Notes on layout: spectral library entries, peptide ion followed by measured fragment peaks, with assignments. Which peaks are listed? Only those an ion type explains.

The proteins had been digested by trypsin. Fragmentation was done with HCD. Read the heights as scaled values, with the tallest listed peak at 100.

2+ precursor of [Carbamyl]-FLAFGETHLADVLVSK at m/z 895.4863
120.081 (int. 100) [imm(F)]
304.166 (int. 60) [b2]
110.071 (int. 45) [imm(H)]
234.145 (int. 41) [y2]
191.082 (int. 34) [b1]
129.102 (int. 26) [y1-H2O]
163.087 (int. 25) [a1]
375.203 (int. 24) [b3]
147.113 (int. 21) [y1]
1268.687 (int. 13) [y12]
130.086 (int. 11) [y1-NH3]
187.108 (int. 11) [internal VS]
1245.588 (int. 10) [b11]
102.055 (int. 10) [imm(E)]
1344.658 (int. 9) [b12]
333.213 (int. 9) [y3]
1415.755 (int. 9) [y13]
545.365 (int. 9) [y5]
216.135 (int. 8) [y2-H2O]
251.151 (int. 8) [internal HL]
1041.507 (int. 8) [b9-H2O]
223.157 (int. 7) [internal HL-CO]
446.299 (int. 7) [y4]
743.903 (int. 6) [y14++]
Confidence: very likely

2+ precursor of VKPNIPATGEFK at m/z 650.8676
129.102 (int. 100) [y1-H2O]
749.384 (int. 87) [y7]
212.103 (int. 46) [internal PN]
1073.564 (int. 46) [y10]
325.187 (int. 17) [internal PNI]
862.467 (int. 12) [y8]
976.512 (int. 9) [y9]
537.286 (int. 8) [y10++]
294.182 (int. 8) [y2]
601.334 (int. 7) [y11++]
228.171 (int. 7) [b2]
581.294 (int. 6) [y5]
456.209 (int. 5) [internal PATGE]
147.113 (int. 5) [y1]
731.371 (int. 4) [y7-H2O]
480.246 (int. 4) [y4]
603.279 (int. 4) [internal PATGEF]
120.081 (int. 3) [imm(F)]
1055.561 (int. 3) [y10-H2O]
375.197 (int. 3) [y7++]
184.109 (int. 2) [internal PN-CO]
130.086 (int. 2) [y1-NH3]
453.283 (int. 2) [internal KPNI]
528.771 (int. 2) [y10-NH3++]
405.214 (int. 2) [y3-H2O]
959.481 (int. 1) [y9-NH3]
270.146 (int. 1) [internal PAT]
435.188 (int. 1) [internal TGEF]
226.156 (int. 1) [internal KP]
102.055 (int. 1) [imm(E)]
288.119 (int. 1) [internal TGE]
Confidence: near certain